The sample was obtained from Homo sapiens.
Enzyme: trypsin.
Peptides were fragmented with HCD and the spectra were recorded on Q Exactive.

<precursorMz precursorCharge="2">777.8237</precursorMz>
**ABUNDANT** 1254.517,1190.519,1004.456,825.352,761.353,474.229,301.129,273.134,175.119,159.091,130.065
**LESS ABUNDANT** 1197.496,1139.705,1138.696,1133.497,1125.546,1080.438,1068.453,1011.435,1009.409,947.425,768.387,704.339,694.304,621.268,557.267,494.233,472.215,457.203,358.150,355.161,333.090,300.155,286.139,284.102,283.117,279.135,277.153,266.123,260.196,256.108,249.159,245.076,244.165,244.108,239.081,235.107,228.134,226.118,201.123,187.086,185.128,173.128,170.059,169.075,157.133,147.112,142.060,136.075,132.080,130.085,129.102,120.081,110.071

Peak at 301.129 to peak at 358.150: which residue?
Observed difference: 57.021. Matching residue: glycine (G). Residue mass: 57.021.

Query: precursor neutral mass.
Take the m/z, subtract 1.00728, multiply what remains by 2, and you get 1553.633 Da.

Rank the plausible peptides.
NWGEGWGFM(ox)PSDR
Probability correct: 0.99
Lower-ranked matches: none

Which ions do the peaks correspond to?
- 120.081: F immonium
- 159.091: W immonium
- 175.119: y(1)
- 244.108: internal WG
- 273.134: a(2)
- 283.117: b(2)-H2O
- 284.102: b(2)-NH3
- 301.129: b(2)
- 358.150: b(3)
- 457.203: y(4)-NH3
- 474.229: y(4)
- 557.267: y(5)-CH4SO
- 621.268: y(5)
- 761.353: y(7)-CH4SO
- 825.352: y(7)
- 1004.456: y(9)-CH4SO
- 1011.435: y(8)
- 1068.453: y(9)
- 1133.497: y(10)-CH4SO
- 1190.519: y(11)-CH4SO
- 1197.496: y(10)
- 1254.517: y(11)

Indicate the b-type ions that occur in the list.
b2 and b3.

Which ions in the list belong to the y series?
y1, y4, y5, y7, y8, y9, y10 and y11.